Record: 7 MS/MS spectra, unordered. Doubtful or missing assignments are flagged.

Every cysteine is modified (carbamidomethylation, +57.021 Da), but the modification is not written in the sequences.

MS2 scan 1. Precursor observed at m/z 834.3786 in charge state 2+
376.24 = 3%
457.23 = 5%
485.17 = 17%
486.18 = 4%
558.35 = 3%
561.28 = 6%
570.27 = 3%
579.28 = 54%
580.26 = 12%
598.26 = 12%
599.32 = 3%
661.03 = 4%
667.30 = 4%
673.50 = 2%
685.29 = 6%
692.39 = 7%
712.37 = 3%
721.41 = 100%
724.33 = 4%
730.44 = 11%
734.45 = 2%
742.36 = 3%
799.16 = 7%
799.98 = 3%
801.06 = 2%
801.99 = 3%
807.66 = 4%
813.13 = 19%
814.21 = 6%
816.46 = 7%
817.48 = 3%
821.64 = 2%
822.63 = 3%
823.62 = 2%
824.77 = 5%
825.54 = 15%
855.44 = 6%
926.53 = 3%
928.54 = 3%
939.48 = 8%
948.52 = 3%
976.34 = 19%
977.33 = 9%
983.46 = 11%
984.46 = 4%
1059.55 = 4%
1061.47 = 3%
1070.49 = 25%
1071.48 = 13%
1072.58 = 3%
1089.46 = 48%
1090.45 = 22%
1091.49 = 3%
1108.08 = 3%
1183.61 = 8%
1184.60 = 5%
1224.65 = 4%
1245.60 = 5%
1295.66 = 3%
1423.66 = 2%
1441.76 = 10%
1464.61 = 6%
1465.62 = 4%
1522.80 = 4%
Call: unidentified

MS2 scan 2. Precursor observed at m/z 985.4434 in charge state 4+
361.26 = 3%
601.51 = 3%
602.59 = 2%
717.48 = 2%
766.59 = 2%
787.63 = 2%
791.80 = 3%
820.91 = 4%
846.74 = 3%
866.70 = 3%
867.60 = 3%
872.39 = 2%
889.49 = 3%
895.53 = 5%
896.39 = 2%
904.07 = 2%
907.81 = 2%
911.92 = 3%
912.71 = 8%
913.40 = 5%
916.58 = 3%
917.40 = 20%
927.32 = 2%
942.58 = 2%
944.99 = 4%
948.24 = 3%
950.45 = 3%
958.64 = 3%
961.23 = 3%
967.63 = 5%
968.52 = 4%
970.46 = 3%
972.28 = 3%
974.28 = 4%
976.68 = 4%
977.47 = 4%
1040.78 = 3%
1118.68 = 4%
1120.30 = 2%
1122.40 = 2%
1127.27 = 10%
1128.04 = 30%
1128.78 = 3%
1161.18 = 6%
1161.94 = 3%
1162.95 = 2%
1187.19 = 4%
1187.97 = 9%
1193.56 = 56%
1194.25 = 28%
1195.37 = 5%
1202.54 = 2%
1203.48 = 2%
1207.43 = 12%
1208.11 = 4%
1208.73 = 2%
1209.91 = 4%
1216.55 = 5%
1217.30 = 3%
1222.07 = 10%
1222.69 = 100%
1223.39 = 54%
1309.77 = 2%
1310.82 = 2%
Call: no peptide assigned

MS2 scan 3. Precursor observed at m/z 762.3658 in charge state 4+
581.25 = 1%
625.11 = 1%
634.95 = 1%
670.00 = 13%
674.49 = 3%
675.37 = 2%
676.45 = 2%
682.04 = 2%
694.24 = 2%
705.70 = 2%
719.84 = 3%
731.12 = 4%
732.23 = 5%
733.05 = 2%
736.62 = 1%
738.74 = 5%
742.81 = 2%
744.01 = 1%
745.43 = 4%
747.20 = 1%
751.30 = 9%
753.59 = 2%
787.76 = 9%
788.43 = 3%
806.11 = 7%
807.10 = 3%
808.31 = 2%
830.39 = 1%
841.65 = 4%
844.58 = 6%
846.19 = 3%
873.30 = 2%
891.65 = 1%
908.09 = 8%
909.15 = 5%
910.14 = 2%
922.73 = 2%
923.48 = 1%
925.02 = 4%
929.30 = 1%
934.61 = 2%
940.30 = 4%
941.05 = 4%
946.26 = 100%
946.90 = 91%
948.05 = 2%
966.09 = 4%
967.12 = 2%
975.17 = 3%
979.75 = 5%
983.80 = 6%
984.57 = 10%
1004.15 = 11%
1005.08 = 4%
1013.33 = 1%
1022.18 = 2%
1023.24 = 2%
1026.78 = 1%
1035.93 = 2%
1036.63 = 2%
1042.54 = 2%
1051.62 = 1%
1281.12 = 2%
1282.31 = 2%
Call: not identified

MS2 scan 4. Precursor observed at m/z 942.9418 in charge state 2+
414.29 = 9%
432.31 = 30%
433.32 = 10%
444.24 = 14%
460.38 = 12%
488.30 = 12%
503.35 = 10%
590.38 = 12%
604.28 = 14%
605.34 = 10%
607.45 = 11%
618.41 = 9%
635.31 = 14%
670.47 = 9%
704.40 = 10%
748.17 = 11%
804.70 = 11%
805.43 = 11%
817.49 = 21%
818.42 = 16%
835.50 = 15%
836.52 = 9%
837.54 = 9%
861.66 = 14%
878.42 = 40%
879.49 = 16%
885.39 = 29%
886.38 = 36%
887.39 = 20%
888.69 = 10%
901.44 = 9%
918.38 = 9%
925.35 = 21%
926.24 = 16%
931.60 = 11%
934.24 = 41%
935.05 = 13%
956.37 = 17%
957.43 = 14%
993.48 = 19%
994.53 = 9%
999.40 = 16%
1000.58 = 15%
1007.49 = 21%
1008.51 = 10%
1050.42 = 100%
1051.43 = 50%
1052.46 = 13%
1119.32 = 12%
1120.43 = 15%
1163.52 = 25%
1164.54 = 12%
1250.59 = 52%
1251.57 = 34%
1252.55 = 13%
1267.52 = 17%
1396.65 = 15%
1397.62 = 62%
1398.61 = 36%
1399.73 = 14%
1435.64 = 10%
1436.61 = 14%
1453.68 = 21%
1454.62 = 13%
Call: VFEQENYNIMENLNK
Probability correct: 0.30
Also possible: DETKCNSVIENYREK (prob. 0.10)
The fragments do not clearly separate these candidates.
What each peak is for the first candidate: 1397.62 b11, 1250.59 b10-H2O, 934.24 p-H2O^2+, 1398.61 b11 M+1, 1251.57 b10-H2O M+1, 1007.49 b8-NH3, 1120.43 b9-NH3 or y9-H2O, 488.30 y4, 748.17 y6, 1008.51 b8-NH3 M+1

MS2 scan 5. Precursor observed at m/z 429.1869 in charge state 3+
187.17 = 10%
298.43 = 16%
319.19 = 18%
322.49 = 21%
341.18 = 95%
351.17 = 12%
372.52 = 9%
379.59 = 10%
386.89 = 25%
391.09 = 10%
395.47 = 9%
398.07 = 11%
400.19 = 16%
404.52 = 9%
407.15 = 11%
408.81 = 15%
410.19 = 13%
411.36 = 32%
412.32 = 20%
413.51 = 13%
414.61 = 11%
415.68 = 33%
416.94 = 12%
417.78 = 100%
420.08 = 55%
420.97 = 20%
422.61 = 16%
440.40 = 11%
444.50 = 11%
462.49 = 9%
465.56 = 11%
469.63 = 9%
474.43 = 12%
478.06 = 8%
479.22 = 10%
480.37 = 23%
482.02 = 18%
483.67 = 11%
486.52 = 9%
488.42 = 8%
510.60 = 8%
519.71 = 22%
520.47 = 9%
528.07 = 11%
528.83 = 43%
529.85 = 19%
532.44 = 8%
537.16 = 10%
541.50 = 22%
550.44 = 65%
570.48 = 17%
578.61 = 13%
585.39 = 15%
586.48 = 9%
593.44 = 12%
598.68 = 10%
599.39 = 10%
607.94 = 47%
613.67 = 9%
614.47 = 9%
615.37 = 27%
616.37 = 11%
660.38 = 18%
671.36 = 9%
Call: none found

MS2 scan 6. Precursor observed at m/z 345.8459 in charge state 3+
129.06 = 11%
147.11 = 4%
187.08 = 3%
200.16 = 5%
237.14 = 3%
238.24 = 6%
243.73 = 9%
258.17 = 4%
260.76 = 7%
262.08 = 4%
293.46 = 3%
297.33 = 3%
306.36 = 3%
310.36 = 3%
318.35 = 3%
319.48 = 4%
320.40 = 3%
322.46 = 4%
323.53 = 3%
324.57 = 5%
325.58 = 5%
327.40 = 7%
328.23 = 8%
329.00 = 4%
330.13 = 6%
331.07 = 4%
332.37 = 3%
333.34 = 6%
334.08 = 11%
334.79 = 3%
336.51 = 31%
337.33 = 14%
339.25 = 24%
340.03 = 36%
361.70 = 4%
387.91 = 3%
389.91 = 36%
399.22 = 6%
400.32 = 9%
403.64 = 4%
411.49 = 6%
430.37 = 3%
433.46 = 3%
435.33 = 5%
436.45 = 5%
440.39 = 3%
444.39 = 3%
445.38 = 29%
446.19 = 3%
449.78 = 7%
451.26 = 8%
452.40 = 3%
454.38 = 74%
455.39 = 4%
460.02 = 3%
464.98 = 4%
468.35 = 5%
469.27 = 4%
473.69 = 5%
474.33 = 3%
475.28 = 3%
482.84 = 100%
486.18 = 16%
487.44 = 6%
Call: not identified

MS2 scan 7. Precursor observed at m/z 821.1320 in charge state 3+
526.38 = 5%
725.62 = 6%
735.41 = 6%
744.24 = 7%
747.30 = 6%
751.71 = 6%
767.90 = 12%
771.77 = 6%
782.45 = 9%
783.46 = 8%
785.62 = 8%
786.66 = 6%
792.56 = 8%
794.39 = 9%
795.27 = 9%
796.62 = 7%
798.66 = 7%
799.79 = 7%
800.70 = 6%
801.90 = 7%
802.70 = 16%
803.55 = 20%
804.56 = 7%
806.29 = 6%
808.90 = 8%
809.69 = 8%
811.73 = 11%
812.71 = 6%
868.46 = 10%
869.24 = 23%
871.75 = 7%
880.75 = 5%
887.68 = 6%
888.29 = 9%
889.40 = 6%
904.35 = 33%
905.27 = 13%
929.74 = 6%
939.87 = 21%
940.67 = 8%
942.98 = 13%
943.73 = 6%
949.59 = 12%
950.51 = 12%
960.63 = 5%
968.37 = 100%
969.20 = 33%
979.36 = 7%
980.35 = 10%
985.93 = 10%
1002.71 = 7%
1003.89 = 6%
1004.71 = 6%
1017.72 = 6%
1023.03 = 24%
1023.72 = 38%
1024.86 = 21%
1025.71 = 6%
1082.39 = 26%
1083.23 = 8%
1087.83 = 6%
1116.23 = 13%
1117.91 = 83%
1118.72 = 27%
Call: no confident match

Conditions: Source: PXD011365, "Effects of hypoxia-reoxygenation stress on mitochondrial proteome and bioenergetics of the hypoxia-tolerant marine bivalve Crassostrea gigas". Sampled organism(s): Magallana gigas. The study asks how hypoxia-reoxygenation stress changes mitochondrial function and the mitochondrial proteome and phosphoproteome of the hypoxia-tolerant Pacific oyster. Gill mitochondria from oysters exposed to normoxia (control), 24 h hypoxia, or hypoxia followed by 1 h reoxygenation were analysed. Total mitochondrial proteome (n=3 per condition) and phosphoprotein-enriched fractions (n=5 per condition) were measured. For digestion, trypsin was used. MS2 resolution: low (0.5 m/z tolerance).